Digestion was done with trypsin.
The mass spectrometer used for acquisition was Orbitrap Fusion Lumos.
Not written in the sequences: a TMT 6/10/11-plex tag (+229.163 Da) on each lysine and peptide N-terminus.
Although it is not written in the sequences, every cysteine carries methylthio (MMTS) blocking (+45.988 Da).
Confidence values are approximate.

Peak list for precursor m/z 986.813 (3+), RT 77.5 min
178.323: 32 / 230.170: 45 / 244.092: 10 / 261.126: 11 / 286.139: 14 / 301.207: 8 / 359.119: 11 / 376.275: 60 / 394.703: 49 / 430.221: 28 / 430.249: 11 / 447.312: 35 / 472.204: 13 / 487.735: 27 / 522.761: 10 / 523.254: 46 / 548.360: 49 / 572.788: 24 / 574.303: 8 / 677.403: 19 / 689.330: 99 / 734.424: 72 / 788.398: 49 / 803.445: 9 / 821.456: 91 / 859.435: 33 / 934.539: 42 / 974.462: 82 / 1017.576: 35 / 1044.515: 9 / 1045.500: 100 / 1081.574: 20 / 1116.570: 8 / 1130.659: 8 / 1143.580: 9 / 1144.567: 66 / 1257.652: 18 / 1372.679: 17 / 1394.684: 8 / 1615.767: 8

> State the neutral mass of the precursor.
Evaluating 3 × (m/z − 1.00728) gives 2957.417 Da.

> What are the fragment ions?
- 376.28: y1
- 447.31: y2
- 548.36: y3
- 677.40: y4
- 734.42: y5
- 821.46: y6
- 934.54: y7
- 1081.57: y8
- 301.21: b1
- 430.25: b2
- 574.30: b4
- 689.33: b5
- 788.40: b6
- 859.44: b7
- 974.46: b8
- 1045.50: b9
- 1144.57: b10
- 1257.65: b11
- 1372.68: b12
- 1615.77: b15
- 803.45: y6-H2O
- 1017.58: y8-CH4SO
- 1130.66: y9-CH4SO
- 1394.68: y11-CH4SO
- 1116.57: a10
- 244.09: internal DGA
- 261.13: internal IM[Oxidation]
- 286.14: internal DVA
- 359.12: internal DGAD
- 230.17: cleaved tag

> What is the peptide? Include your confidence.
AEGSDVAN[Deamidated]AVLDGADCIM[Oxidation]LSGETAK
Match confidence: 0.99

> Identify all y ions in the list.
y1, y2, y3, y4, y5, y6, y7 and y8.